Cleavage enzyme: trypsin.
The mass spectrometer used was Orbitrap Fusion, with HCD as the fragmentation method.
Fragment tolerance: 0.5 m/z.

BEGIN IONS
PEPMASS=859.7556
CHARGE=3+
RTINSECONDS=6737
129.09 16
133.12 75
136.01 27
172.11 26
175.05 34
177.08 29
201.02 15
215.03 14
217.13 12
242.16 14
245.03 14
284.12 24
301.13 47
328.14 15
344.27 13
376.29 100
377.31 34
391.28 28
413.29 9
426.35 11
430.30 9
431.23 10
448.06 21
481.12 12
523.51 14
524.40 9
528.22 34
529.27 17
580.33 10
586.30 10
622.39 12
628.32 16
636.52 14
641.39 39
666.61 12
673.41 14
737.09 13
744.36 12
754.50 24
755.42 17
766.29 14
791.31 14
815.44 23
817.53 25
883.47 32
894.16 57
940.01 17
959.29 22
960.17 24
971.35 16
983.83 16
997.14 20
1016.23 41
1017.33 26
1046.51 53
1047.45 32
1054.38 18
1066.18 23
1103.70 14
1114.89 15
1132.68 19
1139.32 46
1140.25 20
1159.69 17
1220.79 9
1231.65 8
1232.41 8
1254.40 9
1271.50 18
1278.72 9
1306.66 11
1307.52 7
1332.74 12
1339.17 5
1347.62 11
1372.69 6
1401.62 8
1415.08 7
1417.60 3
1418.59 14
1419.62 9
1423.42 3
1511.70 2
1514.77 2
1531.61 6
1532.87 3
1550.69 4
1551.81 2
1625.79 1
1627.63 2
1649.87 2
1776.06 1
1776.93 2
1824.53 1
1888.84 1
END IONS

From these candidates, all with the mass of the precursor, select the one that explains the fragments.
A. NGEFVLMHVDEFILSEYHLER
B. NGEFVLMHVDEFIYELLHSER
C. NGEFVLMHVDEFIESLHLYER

The peptide is NGEFVLMHVDEFIYELLHSER (B). Matched b and y ions by option: 22 for A, 28 for B and 22 for C.

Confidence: 0.99
Fragment assignments: {"136.01": "immonium Y", "172.11": "b2", "175.05": "y1", "284.12": "b3-NH3", "301.13": "b3", "391.28": "y3", "448.06": "b4", "528.22": "y4", "580.33": "y9^2", "636.52": "b11^2", "641.39": "y5", "754.50": "y6", "766.29": "b13^2", "791.31": "b7", "883.47": "y7", "894.16": "y14^2", "1016.23": "y16^2", "1046.51": "y8", "1047.45": "y8 M+1", "1139.32": "y18^2", "1159.69": "y9", "1232.41": "y20^2", "1271.50": "b11", "1306.66": "y10", "1307.52": "y10 M+1", "1401.62": "b12-NH3", "1418.59": "b12", "1419.62": "b12 M+1", "1531.61": "b13", "1532.87": "y12-H2O", "1550.69": "y12", "1551.81": "y12 M+1", "1649.87": "y13"}